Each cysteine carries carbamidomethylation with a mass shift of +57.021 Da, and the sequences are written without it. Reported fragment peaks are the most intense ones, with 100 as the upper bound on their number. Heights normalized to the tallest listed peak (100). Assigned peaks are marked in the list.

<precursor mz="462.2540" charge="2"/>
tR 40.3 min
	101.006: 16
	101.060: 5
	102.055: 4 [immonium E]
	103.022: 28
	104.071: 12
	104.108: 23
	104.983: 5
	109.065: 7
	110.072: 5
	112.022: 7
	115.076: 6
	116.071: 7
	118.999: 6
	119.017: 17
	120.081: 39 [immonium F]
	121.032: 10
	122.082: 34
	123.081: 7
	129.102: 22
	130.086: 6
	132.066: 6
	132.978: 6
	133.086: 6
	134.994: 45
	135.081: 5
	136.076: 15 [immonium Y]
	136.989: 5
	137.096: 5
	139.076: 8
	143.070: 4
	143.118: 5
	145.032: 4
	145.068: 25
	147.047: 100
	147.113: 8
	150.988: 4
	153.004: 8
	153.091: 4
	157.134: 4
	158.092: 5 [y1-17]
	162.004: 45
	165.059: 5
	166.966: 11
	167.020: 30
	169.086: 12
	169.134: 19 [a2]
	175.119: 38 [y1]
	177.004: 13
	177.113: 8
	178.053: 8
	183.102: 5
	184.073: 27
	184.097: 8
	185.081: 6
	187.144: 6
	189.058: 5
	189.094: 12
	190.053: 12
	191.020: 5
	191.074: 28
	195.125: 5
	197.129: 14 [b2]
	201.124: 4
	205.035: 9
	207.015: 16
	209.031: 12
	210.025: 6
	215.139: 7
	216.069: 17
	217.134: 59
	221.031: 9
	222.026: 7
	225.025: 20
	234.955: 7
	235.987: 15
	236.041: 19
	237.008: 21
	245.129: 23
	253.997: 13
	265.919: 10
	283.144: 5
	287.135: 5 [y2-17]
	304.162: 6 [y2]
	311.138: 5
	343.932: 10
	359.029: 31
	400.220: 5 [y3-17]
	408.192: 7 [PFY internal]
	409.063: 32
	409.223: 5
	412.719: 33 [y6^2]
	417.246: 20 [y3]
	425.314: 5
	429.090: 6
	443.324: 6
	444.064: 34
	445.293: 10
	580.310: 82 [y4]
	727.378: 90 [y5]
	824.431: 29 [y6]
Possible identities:
  VPFYLER [99%]
Chemical formula: C45H66N10O11
Error: +2.4 ppm
Cleavages seen: 6 of 6
Order not fixed by the main ion series: none

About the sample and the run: organism=Macrostomum lignano. Recorded for this sample: strain: DV1. The protease here was trypsin. The instrument in this experiment was Q Exactive; ions were fragmented by HCD.